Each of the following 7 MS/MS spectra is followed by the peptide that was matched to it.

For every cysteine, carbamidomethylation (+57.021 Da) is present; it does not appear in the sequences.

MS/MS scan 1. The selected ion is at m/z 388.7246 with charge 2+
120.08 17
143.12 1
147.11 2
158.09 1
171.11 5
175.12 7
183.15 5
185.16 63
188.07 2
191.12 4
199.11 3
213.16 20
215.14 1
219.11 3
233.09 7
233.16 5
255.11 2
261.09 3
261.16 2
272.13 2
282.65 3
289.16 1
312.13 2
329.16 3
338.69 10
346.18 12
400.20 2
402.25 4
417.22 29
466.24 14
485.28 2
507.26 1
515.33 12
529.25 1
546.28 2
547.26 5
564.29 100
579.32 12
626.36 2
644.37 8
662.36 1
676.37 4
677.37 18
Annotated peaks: 175.12 y1 +R, 289.16 y2 +N, 346.18 y3 +G, 417.22 y4 +A, 564.29 y5 +F, 282.65 y5(2+), 677.37 y6 +L, 213.16 b2 +VL, 158.09 y1-NH3, 272.13 y2-NH3, 329.16 y3-NH3, 400.20 y4-NH3, 547.26 y5-NH3, 185.16 a2, 191.12 internal FA-CO, 219.11 internal FA, 233.16 internal LF-CO, 261.16 internal LF, 120.08 imm(F)
Potential peptides:
- VLFAGNR (near certain, 99%)
Modifications: none | Taxon: Caenorhabditis elegans

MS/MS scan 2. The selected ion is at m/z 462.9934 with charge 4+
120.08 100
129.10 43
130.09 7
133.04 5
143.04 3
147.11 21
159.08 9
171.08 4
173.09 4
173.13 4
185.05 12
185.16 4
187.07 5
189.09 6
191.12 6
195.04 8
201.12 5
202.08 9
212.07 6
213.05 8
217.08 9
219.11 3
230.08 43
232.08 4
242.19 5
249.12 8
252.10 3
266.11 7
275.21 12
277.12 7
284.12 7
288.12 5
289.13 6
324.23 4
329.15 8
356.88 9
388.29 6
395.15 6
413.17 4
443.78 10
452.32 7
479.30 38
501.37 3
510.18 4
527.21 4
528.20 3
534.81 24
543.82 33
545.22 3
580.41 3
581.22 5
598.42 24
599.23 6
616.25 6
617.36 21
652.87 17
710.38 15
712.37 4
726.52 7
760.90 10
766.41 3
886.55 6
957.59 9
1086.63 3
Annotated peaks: 147.11 y1 +K, 275.21 y2 +K, 388.29 y3 +L, 501.37 y4 +L, 598.42 y5 +P, 726.52 y6 +K, 886.55 y7 +C, 443.78 y7(2+), 957.59 y8 +A, 479.30 y8(2+), 1086.63 y9 +E, 543.82 y9(2+), 617.36 y10(2+) +F, 652.87 y11(2+) +A, 710.38 y12(2+) +D, 760.90 y13(2+) +T, 230.08 b2 +DN, 329.15 b3 +V, 545.22 b5 +TD, 616.25 b6 +A, 129.10 y1-H2O, 130.09 y1-NH3, 534.81 y9-H2O(2+), 212.07 b2-H2O, 213.05 b2-NH3, 413.17 b4-NH3, 527.21 b5-H2O, 528.20 b5-NH3, 599.23 b6-NH3, 202.08 a2, 159.08 internal DA-CO, 173.13 internal VT-CO, 187.07 internal DA, 189.09 internal TD-CO, 191.12 internal AF-CO, 201.12 internal VT, 217.08 internal TD, 219.11 internal AF, 232.08 internal AC, 242.19 internal LK, 249.12 internal FE-CO, 277.12 internal FE, 288.12 internal TDA, 289.13 internal CK, 324.23 internal PLL, 452.32 internal KPLL, 120.08 imm(F), 133.04 imm(C(cam))
Potential peptides:
- DNVTDAFEACKPLLKK (near certain, 99%)
Modifications: only the fixed ones | Taxon: Caenorhabditis elegans

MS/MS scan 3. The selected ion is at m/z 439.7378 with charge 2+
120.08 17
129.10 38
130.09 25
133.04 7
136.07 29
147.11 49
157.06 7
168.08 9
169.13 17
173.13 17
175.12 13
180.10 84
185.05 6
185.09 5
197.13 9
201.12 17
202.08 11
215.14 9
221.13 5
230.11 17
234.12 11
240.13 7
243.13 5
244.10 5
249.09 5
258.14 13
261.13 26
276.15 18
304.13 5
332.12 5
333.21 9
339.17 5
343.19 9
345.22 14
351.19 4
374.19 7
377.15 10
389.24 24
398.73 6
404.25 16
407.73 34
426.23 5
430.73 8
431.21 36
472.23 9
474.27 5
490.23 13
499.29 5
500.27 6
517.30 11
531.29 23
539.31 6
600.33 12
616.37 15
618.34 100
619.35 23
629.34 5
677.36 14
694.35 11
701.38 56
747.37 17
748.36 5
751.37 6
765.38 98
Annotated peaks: 147.11 y1 +K, 276.15 y2 +E, 389.24 y3 +L, 618.34 y5 +TQ, 765.38 y6 +M[Oxidation], 261.13 b2 +IM[Oxidation], 490.23 b4 +TQ, 129.10 y1-H2O, 130.09 y1-NH3, 258.14 y2-H2O, 499.29 y4-H2O, 500.27 y4-NH3, 600.33 y5-H2O, 701.38 y6-CH4SO, 747.37 y6-H2O, 374.19 y6-H2O(2+), 197.13 b2-CH4SO, 426.23 b4-CH4SO, 539.31 b5-CH4SO, 407.73 prec-CH4SO(2+), 430.73 prec-H2O(2+), 343.19 internal TQL, 377.15 internal M[Oxidation]TQ
Potential peptides:
- IM[Oxidation]TQLEK (near certain, 99%)
Modifications: oxidation on M2 | Taxon: Caenorhabditis elegans

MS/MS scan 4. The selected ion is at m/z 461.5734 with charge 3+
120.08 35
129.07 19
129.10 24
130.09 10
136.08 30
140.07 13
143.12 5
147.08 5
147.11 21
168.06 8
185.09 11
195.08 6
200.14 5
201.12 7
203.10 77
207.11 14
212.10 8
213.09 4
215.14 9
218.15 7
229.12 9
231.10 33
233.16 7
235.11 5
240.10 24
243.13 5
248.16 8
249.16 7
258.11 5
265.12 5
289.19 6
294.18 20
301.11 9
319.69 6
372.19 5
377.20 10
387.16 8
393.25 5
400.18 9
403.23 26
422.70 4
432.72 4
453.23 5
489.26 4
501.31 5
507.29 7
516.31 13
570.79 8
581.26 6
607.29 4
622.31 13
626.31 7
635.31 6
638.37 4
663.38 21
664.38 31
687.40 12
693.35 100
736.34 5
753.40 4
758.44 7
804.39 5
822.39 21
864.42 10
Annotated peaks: 147.11 y1 +K, 248.16 y2 +T, 377.20 y3 +E, 607.29 y5 +TE, 736.34 y6 +E, 864.42 y7 +K, 432.72 y7(2+), 489.26 y8(2+) +L, 570.79 y9(2+) +Y, 635.31 y10(2+) +E, 243.13 b2 +IE, 129.10 y1-H2O, 130.09 y1-NH3, 626.31 y10-H2O(2+), 215.14 a2, 136.08 imm(Y)
Potential peptides:
- IEYLKETEETK (near certain, 99%)
Modifications: none | Taxon: Caenorhabditis elegans

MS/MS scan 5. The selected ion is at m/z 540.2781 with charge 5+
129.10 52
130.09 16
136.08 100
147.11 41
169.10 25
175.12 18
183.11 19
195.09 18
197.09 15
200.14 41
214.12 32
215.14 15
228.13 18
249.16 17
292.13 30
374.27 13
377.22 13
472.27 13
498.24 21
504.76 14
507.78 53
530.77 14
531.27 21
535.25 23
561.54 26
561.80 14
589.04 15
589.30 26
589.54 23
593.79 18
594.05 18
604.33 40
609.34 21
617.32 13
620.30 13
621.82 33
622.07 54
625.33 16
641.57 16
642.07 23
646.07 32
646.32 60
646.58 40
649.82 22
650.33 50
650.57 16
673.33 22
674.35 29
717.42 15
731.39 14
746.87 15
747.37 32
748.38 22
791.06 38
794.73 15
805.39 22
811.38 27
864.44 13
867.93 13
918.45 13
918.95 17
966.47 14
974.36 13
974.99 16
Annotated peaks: 147.11 y1 +K, 805.39 y7, 649.82 y11(2+), 498.24 y13(3+) +GH, 811.38 y14(2+) +E, 867.93 y15(2+) +I, 918.45 y16(2+) +T, 974.99 y17(2+) +L, 791.06 y21(3+), 214.12 b2 +VN, 650.33 b6, 129.10 y1-H2O, 130.09 y1-NH3, 966.47 y17-NH3(2+), 197.09 b2-NH3, 292.13 internal GFS, 918.95 y16(2+) iso1
Potential peptides:
- VNLEGHVLTIEGHHEVKTEHGFSK (very likely, 90%)
Modifications: none | Taxon: Caenorhabditis elegans

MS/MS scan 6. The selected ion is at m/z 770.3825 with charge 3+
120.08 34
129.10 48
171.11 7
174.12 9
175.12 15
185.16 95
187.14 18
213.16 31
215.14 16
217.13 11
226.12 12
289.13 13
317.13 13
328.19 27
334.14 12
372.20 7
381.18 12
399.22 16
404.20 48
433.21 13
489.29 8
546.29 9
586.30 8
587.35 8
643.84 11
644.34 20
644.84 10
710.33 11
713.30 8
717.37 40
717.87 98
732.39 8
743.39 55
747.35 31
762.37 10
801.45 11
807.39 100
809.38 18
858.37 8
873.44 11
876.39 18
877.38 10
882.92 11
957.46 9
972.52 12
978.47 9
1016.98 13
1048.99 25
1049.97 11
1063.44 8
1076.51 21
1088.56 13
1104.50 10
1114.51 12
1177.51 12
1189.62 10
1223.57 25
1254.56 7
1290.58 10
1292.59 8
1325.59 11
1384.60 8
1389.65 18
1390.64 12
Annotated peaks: 381.18 y3 +SM[Oxidation]K, 710.33 y6 +SIE, 807.39 y7 +P, 404.20 y7(2+), 1292.59 y11, 1048.99 y18(2+), 213.16 b2 +VI, 328.19 b3 +D, 399.22 b4 +A, 546.29 b5 +F, 1389.65 b12, 129.10 y1-H2O, 743.39 y7-CH4SO, 372.20 y7-CH4SO(2+), 1016.98 y18-CH4SO(2+), 185.16 a2, 334.14 internal DAF, 433.21 internal DAFV, 120.08 imm(F)
Potential peptides:
- VIDAFVEDKEENIPSIESM[Oxidation]K (very likely, 90%)
Modifications: oxidation on M19 | Taxon: Caenorhabditis elegans

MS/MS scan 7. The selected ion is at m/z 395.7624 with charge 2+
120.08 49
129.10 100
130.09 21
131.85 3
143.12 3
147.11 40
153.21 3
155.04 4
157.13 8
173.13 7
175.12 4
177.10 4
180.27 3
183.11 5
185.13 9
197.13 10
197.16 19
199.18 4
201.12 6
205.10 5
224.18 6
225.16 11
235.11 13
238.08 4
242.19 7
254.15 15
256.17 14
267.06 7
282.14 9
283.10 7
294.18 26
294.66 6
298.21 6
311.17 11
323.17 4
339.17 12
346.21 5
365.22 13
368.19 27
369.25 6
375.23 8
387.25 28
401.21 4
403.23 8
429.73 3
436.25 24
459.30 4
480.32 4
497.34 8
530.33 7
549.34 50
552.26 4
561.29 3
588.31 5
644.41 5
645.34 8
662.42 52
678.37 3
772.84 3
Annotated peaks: 147.11 y1 +K, 294.18 y2 +F, 365.22 y3 +A, 436.25 y4 +A, 549.34 y5 +I, 662.42 y6 +L, 242.19 b2 +KL, 497.34 b5 +IAA, 644.41 b6 +F, 129.10 y1-H2O, 130.09 y1-NH3, 224.18 b2-H2O, 225.16 b2-NH3, 480.32 b5-NH3, 387.25 prec-NH3(2+), 157.13 internal IA-CO, 185.13 internal IA, 256.17 internal IAA, 298.21 internal LIA, 369.25 internal LIAA, 403.23 internal IAAF, 120.08 imm(F)
Potential peptides:
- KLIAAFK (near certain, 99%)
Modifications: none | Taxon: Caenorhabditis elegans

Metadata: Sample: Caenorhabditis elegans. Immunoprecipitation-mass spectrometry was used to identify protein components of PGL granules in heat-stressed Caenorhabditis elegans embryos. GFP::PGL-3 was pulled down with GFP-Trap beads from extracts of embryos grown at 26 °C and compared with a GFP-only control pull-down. Proteolysis was carried out with trypsin. Instrument and fragmentation method: Orbitrap Exploris 480, HCD.